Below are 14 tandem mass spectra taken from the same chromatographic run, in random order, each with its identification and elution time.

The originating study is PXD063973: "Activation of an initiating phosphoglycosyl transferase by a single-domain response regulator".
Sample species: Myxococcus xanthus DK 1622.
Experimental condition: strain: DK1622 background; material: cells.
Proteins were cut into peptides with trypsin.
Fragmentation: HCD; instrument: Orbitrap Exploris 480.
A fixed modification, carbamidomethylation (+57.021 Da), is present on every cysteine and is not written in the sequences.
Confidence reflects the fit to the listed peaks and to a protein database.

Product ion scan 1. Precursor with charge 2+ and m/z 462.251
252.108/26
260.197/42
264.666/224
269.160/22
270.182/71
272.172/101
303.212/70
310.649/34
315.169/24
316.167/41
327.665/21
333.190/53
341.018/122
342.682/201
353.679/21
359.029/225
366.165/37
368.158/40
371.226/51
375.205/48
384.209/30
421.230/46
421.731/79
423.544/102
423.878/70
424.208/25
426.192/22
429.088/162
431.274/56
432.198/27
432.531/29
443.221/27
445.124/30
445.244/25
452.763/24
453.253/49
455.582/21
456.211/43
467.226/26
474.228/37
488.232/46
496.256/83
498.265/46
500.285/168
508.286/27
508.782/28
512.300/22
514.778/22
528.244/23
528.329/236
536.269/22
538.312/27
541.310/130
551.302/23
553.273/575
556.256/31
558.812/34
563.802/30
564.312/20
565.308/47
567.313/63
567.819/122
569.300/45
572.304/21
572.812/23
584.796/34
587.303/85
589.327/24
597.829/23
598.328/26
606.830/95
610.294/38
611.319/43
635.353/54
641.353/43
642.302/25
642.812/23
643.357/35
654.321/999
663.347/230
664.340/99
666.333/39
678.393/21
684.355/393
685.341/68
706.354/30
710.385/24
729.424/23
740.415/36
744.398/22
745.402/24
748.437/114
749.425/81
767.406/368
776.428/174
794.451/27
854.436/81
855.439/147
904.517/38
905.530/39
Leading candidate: GVITGYSAR
Probability: 99%
Competing matches: none close
Marked peaks:
y6: 654.321
y5: 553.273
y7: 767.406
y4: 496.256
b3: 270.182
y3: 333.190
b4: 371.226
precursor-18^2: 453.253
y7-18^2: 375.205
y3-17: 316.167
y7^2: 384.209
y6^2: 327.665
tR = 15.2 min

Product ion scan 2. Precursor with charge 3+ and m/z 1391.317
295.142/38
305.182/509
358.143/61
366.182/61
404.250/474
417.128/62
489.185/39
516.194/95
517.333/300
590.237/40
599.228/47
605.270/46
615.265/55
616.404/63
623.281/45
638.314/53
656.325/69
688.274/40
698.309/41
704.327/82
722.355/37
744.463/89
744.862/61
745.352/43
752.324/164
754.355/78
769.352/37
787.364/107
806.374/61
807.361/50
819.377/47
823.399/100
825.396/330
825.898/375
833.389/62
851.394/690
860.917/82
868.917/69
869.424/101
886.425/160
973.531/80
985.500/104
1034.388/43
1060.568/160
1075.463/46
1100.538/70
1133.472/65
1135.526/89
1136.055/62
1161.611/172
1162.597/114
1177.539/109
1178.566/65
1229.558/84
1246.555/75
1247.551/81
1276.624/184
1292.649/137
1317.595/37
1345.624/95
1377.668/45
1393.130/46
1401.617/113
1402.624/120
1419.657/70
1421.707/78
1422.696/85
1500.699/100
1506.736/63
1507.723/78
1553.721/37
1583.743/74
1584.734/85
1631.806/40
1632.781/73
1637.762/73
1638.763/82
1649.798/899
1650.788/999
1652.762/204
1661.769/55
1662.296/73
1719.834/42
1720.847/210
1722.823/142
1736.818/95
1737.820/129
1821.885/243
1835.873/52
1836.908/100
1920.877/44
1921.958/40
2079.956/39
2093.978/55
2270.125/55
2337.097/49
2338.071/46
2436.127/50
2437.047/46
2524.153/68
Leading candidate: FFAAGEEVPTQVTEMVVDEGDVTAPMEMTSNDQVIVTGK
Probability: 99%
Competing matches: none close
Marked peaks:
y15 iso1: 1650.788
y15: 1649.798
b8: 851.394
y3: 305.182
y4: 404.250
y15^2 iso1: 825.898
y15^2: 825.396
y5: 517.333
y17: 1821.885
y16: 1720.847
y31-17^2: 1652.762
b12: 1276.624
y11: 1161.611
b7: 752.324
y10: 1060.568
y12: 1292.649
b16 iso1: 1737.820
b11: 1177.539
a8: 823.399
b16: 1736.818
y7: 744.463
b15 iso1: 1638.763
y16^2: 860.917
y9: 973.531
y13: 1421.707
y15-17: 1632.781
b15: 1637.762
int PTQVTE: 656.325
y6: 616.404
b8-18: 833.389
int DEGD: 417.128
b3: 366.182
int PME: 358.143
y12-17^2: 638.314
b17: 1835.873
y23: 2436.127
b6-18: 605.270
b13: 1377.668
b6: 623.281
int PMEM: 489.185
b19: 2079.956
b2: 295.142
y29-17^2: 1553.721
tR = 38.9 min

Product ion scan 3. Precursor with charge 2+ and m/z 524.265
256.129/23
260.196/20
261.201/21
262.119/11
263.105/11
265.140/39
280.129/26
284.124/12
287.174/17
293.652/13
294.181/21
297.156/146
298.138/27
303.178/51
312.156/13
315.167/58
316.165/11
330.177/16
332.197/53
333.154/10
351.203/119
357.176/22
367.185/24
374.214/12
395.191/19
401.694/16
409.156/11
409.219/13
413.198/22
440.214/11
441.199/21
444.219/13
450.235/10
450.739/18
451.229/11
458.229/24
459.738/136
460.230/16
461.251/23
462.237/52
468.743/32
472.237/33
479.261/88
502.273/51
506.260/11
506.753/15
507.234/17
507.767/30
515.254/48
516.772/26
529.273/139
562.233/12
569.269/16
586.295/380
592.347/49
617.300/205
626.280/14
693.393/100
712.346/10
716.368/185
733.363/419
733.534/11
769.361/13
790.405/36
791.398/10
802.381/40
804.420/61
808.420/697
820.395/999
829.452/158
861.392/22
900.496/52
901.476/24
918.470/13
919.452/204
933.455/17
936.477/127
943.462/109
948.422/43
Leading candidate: NLSFGPEGAR
Probability: 99%
Competing matches: none close
Marked peaks:
y8: 820.395
y7: 733.363
y6: 586.295
b3-18: 297.156
y5: 529.273
b3: 315.167
b4: 462.237
y3: 303.178
b8: 802.381
y5^2: 265.140
b3-17: 298.138
y7^2: 367.185
a3: 287.174
y8-18^2: 401.694
y6-17: 569.269
y6^2: 293.652
int GPE: 284.124
tR = 19.7 min

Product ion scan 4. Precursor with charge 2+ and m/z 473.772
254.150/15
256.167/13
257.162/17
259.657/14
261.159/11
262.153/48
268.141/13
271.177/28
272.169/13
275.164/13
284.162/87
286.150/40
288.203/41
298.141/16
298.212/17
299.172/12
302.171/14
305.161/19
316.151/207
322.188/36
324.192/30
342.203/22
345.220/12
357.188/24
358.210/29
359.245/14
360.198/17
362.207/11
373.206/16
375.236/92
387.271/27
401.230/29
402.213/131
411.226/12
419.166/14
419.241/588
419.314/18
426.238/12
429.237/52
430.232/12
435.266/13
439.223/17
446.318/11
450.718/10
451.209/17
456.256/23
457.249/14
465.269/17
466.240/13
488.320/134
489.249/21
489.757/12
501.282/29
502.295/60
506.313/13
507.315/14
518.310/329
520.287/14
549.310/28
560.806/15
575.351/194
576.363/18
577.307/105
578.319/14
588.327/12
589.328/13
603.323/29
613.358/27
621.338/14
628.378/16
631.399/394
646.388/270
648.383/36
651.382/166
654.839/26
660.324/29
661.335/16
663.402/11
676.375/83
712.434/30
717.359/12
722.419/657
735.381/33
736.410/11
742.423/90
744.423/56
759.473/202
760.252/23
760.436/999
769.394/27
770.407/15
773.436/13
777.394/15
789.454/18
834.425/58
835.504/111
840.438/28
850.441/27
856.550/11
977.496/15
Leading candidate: SVELVPFR
Probability: 99%
Competing matches: none close
Marked peaks:
y6: 760.436
y3: 419.241
y5: 631.399
y4: 518.310
b3: 316.151
y3-17: 402.213
y6-18: 742.423
b4: 429.237
y2: 322.188
int VEL-18: 324.192
y4-17: 501.282
y3-18: 401.230
int VEL: 342.203
y2-17: 305.161
b3-18: 298.141
y4^2: 259.657
b4-18: 411.226
tR = 27.1 min

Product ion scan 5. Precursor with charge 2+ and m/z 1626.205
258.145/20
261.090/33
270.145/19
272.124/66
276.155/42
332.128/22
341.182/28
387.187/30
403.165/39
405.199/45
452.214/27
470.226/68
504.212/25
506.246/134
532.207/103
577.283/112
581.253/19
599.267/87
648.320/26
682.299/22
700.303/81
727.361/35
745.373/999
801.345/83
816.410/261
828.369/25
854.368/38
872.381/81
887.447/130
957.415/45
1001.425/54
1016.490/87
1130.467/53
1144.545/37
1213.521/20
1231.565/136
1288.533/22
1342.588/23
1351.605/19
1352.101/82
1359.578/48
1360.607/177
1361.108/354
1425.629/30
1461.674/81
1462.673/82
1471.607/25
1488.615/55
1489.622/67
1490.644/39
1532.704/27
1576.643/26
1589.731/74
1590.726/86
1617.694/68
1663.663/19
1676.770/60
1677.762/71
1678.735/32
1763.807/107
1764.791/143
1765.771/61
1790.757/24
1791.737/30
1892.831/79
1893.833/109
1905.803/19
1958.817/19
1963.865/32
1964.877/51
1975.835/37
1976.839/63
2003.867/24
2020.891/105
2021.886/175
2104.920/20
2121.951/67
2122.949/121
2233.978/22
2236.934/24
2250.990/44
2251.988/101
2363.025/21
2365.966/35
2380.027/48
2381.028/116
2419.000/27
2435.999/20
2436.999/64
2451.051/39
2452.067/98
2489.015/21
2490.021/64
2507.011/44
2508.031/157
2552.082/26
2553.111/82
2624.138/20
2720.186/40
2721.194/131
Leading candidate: AAEMEPATAEETGAESSGATESQEAAPAATEEK
Probability: 99%
Competing matches: none close
Marked peaks:
y7: 745.373
y8: 816.410
y21 iso1: 2021.886
y4: 506.246
y9: 887.447
y22 iso1: 2122.949
y24 iso1: 2381.028
y5: 577.283
y19 iso1: 1893.833
y18: 1763.807
y21: 2020.891
b5: 532.207
y23 iso1: 2251.988
y25 iso1: 2452.067
int PATAEE: 599.267
y10: 1016.490
y16 iso1: 1590.726
b8: 801.345
y14 iso1: 1462.673
y28-17^2: 1352.101
b7: 700.303
y14: 1461.674
b9: 872.381
y19: 1892.831
y16: 1589.731
y17 iso1: 1677.762
precursor-17^2: 1617.694
int PATAE: 470.226
b15 iso1: 1489.622
y22: 2121.951
b3: 272.124
b26-17: 2490.021
y17: 1676.770
b15: 1488.615
b10: 1001.425
b11: 1130.467
y20 iso1: 1964.877
y24: 2380.027
b14: 1359.578
y3: 405.199
y23: 2250.990
y2: 276.155
y28: 2720.186
b4: 403.165
y25: 2451.051
y30^2: 1490.644
b9-18: 854.368
y11: 1144.545
y7-18: 727.361
int EM: 261.090
y20: 1963.865
y3-18: 387.187
int PATA: 341.182
y15: 1532.704
y6: 648.320
a5: 504.212
y21-17: 2003.867
b19: 1790.757
int AEM: 332.128
b13: 1288.533
y23-17: 2233.978
b26-18: 2489.015
b25: 2435.999
y2-18: 258.145
y22-17: 2104.920
y28-18^2: 1351.605
int PAT: 270.145
tR = 17.0 min

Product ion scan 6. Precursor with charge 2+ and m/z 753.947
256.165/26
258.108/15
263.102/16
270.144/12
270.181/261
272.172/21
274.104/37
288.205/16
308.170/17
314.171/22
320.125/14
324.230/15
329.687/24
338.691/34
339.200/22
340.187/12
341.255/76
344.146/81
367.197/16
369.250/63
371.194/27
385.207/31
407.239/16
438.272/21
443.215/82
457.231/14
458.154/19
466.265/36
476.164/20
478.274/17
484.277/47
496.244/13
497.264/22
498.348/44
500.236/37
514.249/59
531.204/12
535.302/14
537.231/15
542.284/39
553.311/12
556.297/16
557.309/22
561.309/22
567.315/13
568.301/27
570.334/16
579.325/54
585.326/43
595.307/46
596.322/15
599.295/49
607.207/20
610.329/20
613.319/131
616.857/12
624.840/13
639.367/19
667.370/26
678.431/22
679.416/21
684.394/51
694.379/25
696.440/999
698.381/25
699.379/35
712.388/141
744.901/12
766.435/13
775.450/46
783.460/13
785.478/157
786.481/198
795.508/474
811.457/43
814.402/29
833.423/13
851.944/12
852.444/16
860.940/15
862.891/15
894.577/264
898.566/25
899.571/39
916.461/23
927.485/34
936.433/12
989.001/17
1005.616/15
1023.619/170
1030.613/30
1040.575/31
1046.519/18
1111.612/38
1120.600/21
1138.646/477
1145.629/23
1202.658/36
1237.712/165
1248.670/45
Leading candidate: LGVVDEVVPTPILR
Probability: 99%
Competing matches: none close
Marked peaks:
y6: 696.440
y10: 1138.646
y7: 795.508
y8: 894.577
b3: 270.181
y9: 1023.619
y11: 1237.712
b7: 712.388
b6: 613.319
int VVDE: 443.215
int VDE: 344.146
a4: 341.255
b4: 369.250
a7: 684.394
b5: 484.277
b6-18: 595.307
b8: 811.457
a6: 585.326
b5-18: 466.265
int GVVD: 371.194
int GVV: 256.165
b7-18: 694.379
int VVD: 314.171
y6-18: 678.431
y10-17^2: 561.309
y6-17: 679.416
y2: 288.205
int PIL: 324.230
y9-18: 1005.616
a8: 783.460
Another precursor seems to contribute: GIHVATPVFDGAQETEIHALLDEGQLPR, charge 4, m/z 754.14; its peaks: y2 272.172, b3 308.170, b4 407.239, b5 478.274, y5 570.334, b6 579.325, y6 699.379, b8 775.450, y7 814.402, y8 927.485, y9 1040.575, y10 1111.612, y11 1248.670
tR = 33.5 min

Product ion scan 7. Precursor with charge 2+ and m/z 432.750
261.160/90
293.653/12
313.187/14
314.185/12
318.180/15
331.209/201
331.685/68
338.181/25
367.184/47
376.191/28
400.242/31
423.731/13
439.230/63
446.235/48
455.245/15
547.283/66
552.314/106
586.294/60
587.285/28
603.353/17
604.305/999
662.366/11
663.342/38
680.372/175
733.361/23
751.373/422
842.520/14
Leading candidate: ALQITYR
Probability: 99%
Competing matches: none close
Marked peaks:
y5: 680.372
y4: 552.314
y5-18^2: 331.685
y3: 439.230
y5-17: 663.342
y2: 338.181
b3: 313.187
y5-18: 662.366
Another precursor seems to contribute: LFGTDGVR, charge 2, m/z 432.73; its peaks: b2 261.160, b3 318.180, y3 331.209, y4 446.235, y5 547.283, y6 604.305, y7 751.373
tR = 18.7 min

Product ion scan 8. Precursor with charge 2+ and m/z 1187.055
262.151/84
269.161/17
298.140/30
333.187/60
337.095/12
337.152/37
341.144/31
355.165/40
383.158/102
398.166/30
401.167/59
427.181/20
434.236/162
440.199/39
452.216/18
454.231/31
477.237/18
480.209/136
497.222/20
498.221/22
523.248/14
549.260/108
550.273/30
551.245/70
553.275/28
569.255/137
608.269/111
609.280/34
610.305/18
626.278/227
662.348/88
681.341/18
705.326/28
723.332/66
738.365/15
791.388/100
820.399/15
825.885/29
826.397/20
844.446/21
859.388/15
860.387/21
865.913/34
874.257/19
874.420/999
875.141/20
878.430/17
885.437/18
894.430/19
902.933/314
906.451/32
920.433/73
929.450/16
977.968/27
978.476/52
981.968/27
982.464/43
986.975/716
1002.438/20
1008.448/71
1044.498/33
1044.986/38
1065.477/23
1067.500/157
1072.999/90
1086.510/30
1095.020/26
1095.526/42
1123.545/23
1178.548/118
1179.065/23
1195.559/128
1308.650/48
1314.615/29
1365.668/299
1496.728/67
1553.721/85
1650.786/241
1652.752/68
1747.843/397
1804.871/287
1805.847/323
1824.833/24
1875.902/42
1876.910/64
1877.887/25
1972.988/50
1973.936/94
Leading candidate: EVGDPAGPPGMGLQFEELDTASR
Probability: 99%
Competing matches: none close
Marked peaks:
y16^2: 874.420
y19^2: 986.975
y16: 1747.843
y17^2: 902.933
y12: 1365.668
y17: 1804.871
y15: 1650.786
b7: 626.278
y4: 434.236
y9: 1067.500
b6: 569.255
b5-18: 480.209
y10: 1195.559
b13: 1178.548
b7-18: 608.269
y5: 549.260
b4-18: 383.158
y7: 791.388
y21^2: 1072.999
y6: 662.348
y14: 1553.721
y2: 262.151
y8: 920.433
b11: 1008.448
b6-18: 551.245
y13: 1496.728
b8: 723.332
y18 iso1: 1876.910
y3: 333.187
b4: 401.167
y19-17^2: 978.476
y11: 1308.650
y18: 1875.902
int PPGMG: 440.199
y16-17^2: 865.913
y20^2: 1044.498
int GDPA: 341.144
y15^2: 825.885
b8-18: 705.326
y19-18^2: 977.968
b18: 1824.833
b12: 1065.477
b5: 498.221
y17-17^2: 894.430
y18-18^2: 929.450
b10-18: 859.388
tR = 31.4 min

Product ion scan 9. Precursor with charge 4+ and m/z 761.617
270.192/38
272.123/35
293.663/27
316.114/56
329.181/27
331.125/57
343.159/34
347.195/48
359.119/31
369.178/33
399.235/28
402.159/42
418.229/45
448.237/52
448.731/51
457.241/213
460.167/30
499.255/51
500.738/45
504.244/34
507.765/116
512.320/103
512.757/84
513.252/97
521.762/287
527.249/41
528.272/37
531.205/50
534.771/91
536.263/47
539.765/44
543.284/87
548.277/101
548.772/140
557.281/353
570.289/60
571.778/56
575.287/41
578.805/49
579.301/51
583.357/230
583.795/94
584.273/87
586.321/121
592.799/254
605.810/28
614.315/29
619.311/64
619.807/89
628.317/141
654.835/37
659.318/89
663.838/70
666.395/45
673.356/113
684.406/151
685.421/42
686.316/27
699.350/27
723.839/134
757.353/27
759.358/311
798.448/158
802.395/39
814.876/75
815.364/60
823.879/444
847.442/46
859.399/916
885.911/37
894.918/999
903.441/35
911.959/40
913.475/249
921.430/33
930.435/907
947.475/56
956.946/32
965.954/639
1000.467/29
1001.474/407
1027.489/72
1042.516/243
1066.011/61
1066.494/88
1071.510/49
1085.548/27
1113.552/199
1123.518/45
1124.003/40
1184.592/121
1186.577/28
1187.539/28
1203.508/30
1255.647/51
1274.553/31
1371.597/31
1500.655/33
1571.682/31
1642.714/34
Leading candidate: LRELATNDEAAAAAEAEERETESPAAEAK
Probability: 99%
Competing matches: none close
Marked peaks:
y17^2: 894.918
y16^2: 859.399
y18^2: 930.435
y19^2: 965.954
y15^2: 823.879
y20^2: 1001.474
b10^2: 557.281
y14^2: 759.358
b9^2: 521.762
b11^2: 592.799
b8: 913.475
b9: 1042.516
b5: 583.357
b8^2: 457.241
b10: 1113.552
b7: 798.448
b6: 684.406
b12^2: 628.317
b10-17^2: 548.772
y13^2: 723.839
y6: 586.321
b11: 1184.592
y7: 673.356
b4: 512.320
b10-18^2: 548.277
b9-17^2: 513.252
b11-18^2: 583.795
y12^2: 659.318
b12-17^2: 619.807
b9-18^2: 512.757
y15-18^2: 814.876
b13^2: 663.838
b12-18^2: 619.311
y15-17^2: 815.364
int TND: 331.125
int DEA: 316.114
b8-18^2: 448.237
b8-17^2: 448.731
y3: 347.195
y4: 418.229
b6-18: 666.395
int ATND: 402.159
y8: 802.395
b2: 270.192
b13-18^2: 654.835
y17-18^2: 885.911
int EAA: 272.123
y9: 903.441
int EAAA: 343.159
int PAAE: 369.178
y18-18^2: 921.430
y19-18^2: 956.946
int NDE: 359.119
int TNDE: 460.167
b3: 399.235
y3-18: 329.181
b14^2: 699.350
y6^2: 293.663
precursor-17^4: 757.353
tR = 19.6 min

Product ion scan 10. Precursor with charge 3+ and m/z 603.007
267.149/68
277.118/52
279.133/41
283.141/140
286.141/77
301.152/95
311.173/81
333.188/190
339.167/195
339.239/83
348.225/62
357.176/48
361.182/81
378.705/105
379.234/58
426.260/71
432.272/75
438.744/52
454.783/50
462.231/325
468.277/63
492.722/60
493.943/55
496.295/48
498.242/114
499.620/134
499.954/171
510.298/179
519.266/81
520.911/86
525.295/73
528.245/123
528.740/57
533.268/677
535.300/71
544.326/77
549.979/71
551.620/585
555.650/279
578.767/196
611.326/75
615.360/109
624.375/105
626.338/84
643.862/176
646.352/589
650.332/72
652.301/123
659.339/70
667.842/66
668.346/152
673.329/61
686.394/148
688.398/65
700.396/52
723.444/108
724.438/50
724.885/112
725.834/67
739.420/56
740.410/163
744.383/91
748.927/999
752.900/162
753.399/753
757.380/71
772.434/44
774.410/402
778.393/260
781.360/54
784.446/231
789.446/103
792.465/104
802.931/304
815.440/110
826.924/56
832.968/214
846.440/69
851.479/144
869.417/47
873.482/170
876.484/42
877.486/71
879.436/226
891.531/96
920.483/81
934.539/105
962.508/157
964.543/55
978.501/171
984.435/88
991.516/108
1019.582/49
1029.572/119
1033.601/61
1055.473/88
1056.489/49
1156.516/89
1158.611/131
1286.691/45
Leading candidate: AAPAPLKEGVVQLAEASR
Probability: 99%
Competing matches: none close
Marked peaks:
y14^2: 748.927
y5: 533.268
y6: 646.352
y7: 774.410
y4: 462.231
y16^3: 555.650
y15^2: 784.446
y16^2: 832.968
y3: 333.188
y12^2: 643.862
y8: 873.482
y14-17^2: 740.410
y11: 1158.611
y10: 1029.572
b10: 934.539
int PLKEGV: 624.375
y7-18^2: 378.705
int PLK: 339.239
b4: 311.173
int EGV: 286.141
y7-17: 757.380
b11: 1033.601
int PAPL: 379.234
y13^2: 700.396
y12: 1286.691
Another precursor seems to contribute: NSVGLETLDHLTHNVR, charge 3, m/z 602.31; its peaks: b3 301.152, y5 626.338, y6 739.420, y7 876.484
tR = 24.8 min

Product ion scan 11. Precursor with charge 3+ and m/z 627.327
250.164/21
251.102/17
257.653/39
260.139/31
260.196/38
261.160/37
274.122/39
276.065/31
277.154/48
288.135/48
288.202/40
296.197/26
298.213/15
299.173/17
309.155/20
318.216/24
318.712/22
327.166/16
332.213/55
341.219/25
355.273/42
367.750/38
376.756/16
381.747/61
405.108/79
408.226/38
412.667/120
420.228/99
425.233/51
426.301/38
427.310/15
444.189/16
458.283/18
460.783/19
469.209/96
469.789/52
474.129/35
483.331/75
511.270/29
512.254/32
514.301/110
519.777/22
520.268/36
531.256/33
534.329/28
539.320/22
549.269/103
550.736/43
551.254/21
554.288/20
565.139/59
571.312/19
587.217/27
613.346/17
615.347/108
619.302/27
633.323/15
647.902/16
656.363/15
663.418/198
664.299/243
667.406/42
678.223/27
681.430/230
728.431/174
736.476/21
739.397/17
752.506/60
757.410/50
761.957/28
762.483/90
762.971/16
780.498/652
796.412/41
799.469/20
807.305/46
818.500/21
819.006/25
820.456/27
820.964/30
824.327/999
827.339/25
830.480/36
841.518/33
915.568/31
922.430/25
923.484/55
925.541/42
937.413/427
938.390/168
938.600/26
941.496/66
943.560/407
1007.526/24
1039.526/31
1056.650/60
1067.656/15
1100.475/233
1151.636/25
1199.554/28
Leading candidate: KLIAGPTVYICDECIK
Probability: 99%
Competing matches: none close
Marked peaks:
y6: 824.327
b8: 780.498
y7: 937.413
b9: 943.560
y5: 664.299
y8: 1100.475
b7: 681.430
b7-18: 663.418
y6^2: 412.667
y4: 549.269
y3: 420.228
y7^2: 469.209
b8-18: 762.483
int CDE: 405.108
b5: 483.331
b8-18^2: 381.747
a8: 752.506
b10: 1056.650
int CDEC: 565.139
b7-18^2: 332.213
int YI: 277.154
y6-17: 807.305
y8^2: 550.736
b9-18: 925.541
b3: 355.273
int IC: 274.122
y2: 260.196
b4: 426.301
y4-18: 531.256
a9: 915.568
int CD: 276.065
y9: 1199.554
b7^2: 341.219
int AGPT: 327.166
int LIA: 298.213
tR = 25.3 min

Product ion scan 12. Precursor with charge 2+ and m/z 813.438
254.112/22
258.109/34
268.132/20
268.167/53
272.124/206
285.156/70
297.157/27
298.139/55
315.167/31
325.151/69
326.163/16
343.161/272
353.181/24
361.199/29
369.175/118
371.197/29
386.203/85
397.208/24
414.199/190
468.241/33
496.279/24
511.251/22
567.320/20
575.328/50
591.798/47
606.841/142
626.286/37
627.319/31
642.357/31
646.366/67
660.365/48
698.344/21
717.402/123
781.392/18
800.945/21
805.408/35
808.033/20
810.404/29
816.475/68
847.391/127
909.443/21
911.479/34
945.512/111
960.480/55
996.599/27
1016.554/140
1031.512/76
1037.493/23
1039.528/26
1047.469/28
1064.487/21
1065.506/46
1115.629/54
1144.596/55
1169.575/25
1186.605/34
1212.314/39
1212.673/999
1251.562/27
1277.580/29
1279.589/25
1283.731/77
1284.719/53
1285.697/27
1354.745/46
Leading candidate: AAEAAPVAEVAATIWR
Probability: 99%
Competing matches: none close
Marked peaks:
y11: 1212.673
b4: 343.161
b3: 272.124
b5: 414.199
y11^2: 606.841
y9: 1016.554
y6: 717.402
int EAAP: 369.175
y8: 945.512
a5: 386.203
b4-18: 325.151
y7: 816.475
y5: 646.366
y10: 1115.629
int APV: 268.167
y4: 575.328
y13: 1354.745
y12^2: 642.357
a4: 315.167
y2: 361.199
b9: 810.404
int PVAE: 397.208
int PVAEV: 496.279
b3-18: 254.112
b6: 511.251
Another precursor seems to contribute: EQLLLALPMNAVCR, charge 2, m/z 814.44; its peaks: b2 258.109, y7 847.391, y8 960.480, y9 1031.512, y10 1144.596
tR = 35.6 min

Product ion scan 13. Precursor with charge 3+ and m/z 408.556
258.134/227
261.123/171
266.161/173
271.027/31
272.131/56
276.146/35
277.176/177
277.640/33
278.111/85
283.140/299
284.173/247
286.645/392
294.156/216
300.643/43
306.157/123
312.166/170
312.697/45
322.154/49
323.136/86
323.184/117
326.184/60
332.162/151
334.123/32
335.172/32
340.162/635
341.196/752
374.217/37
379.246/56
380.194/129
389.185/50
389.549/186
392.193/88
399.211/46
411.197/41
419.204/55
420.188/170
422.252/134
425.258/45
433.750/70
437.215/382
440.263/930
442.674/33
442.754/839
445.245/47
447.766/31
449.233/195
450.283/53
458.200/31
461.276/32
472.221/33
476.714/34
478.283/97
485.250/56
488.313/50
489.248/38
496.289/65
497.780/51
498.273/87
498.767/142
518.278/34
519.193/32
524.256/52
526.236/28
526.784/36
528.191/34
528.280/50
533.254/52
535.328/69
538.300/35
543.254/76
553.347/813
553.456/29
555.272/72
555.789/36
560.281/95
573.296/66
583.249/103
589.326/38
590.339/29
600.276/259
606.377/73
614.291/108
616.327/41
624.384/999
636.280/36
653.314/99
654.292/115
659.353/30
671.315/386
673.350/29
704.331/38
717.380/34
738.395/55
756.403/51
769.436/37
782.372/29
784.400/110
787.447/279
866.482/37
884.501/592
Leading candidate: GPGQPYALVGHK
Probability: 98%
Competing matches: none close
Marked peaks:
y6: 624.384
y4: 440.263
y8^2: 442.754
y5: 553.347
y3: 341.196
b4: 340.162
y8: 884.501
b7: 671.315
b5: 437.215
int PGQ: 283.140
y7: 787.447
b6: 600.276
y2: 284.173
int VGH: 294.156
y11^3: 389.549
y5^2: 277.176
y2-18: 266.161
int PY: 261.123
a4: 312.166
b5-17: 420.188
int PYA: 332.162
y4-18: 422.252
int PGQP: 380.194
y3-18: 323.184
b7-17: 654.292
b8: 784.400
int PGQPYA: 614.291
b6-17: 583.249
y9-17^2: 498.273
b4-17: 323.136
int PGQPY: 543.254
b5-18: 419.204
a8: 756.403
int QPY: 389.185
b4-18: 322.154
int PYAL: 445.245
y6^2: 312.697
y10-17^2: 526.784
tR = 15.7 min

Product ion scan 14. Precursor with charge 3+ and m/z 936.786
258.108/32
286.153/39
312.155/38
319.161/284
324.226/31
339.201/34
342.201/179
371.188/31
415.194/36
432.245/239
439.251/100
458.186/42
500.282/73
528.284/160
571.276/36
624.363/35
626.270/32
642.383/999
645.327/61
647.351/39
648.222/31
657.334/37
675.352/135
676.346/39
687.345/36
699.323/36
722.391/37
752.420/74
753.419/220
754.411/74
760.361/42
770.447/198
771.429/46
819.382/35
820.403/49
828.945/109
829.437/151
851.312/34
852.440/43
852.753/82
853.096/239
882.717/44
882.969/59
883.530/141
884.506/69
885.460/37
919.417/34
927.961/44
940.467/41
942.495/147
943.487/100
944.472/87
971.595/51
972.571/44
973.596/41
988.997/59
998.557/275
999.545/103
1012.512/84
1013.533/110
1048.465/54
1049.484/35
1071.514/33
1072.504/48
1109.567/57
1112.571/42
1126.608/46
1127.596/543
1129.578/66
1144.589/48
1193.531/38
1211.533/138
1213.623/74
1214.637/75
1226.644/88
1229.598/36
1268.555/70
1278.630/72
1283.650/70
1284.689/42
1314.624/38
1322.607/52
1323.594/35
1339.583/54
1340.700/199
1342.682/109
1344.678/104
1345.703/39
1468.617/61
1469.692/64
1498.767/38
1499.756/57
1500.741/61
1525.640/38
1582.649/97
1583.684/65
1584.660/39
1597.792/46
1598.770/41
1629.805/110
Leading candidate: LEVWFGSDNYGAEGGVEDIQPILDGK
Probability: 99%
Competing matches: none close
Marked peaks:
y6: 642.383
y10: 1127.596
y3: 319.161
y9: 998.557
y4: 432.245
y7-17: 753.419
y13: 1340.700
y7: 770.447
b3: 342.201
b4: 528.284
y8: 883.530
b10: 1211.533
b5: 675.352
int PILD: 439.251
y11: 1226.644
y7-18: 752.420
a4: 500.282
b11: 1268.555
b13: 1468.617
y10-18: 1109.567
b12: 1339.583
b9: 1048.465
y16: 1597.792
int VW: 286.153
a5: 647.351
b10-18: 1193.531
b14: 1525.640
b5-18: 657.334
int EVW: 415.194
y6-18: 624.363
int IQP: 339.201
int GAE: 258.108
int PIL: 324.226
tR = 37.2 min